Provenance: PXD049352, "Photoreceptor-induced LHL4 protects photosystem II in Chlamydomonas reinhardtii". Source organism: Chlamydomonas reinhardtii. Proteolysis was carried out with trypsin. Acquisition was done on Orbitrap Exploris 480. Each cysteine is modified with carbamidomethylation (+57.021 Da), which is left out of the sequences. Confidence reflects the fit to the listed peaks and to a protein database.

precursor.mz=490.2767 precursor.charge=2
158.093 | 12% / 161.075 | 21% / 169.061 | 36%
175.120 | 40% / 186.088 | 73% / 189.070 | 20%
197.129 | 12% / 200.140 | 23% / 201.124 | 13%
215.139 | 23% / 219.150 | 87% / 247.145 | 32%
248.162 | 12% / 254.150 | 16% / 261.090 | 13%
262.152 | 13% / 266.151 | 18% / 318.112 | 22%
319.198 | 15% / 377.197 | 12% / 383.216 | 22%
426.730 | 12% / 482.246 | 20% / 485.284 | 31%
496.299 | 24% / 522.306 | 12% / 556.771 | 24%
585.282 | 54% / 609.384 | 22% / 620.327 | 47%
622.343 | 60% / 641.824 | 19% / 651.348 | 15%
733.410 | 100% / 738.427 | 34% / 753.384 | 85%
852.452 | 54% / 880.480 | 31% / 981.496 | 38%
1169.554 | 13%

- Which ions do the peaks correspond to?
  248.162 (y2 +TK); 319.198 (y3 +A); 620.327 (y6 +SDV); 733.410 (y7 +L); 880.480 (y8 +F); 247.145 (b2 +VF); 201.124 (y4-NH3(2+)); 219.150 (a2)

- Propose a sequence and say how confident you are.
  VFLSDVATK - high, 99%
Apparently also in the isolation window: ELELIHAR (2+), giving 175.120 (y1); 383.216 (y3); 496.299 (y4); 609.384 (y5); 738.427 (y6)